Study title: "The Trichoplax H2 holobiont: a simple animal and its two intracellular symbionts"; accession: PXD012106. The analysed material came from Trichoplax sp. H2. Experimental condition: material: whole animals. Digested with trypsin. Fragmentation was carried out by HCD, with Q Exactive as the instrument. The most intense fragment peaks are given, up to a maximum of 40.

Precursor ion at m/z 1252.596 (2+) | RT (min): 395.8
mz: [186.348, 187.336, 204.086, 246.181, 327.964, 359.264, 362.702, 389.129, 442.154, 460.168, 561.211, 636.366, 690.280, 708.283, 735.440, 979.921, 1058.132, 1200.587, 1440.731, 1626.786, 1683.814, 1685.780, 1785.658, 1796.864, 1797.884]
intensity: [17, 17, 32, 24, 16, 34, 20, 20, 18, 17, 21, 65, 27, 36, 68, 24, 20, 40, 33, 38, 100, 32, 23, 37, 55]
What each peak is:
m/z 246.181: y2 +VK
m/z 359.264: y3 +L
m/z 636.366: y5 +NY
m/z 735.440: y6 +V
m/z 1440.731: y12
m/z 1626.786: y14 +GE
m/z 1683.814: y15 +G
m/z 460.168: b5
m/z 561.211: b6 +T
m/z 708.283: b7 +F
m/z 442.154: b5-H2O
m/z 690.280: b7-H2O
m/z 389.129: int(TN[Deamidated]GD)
Candidate peptides:
* ATN[Deamidated]GDTFLGGEDFDNTIVNYLVK	favoured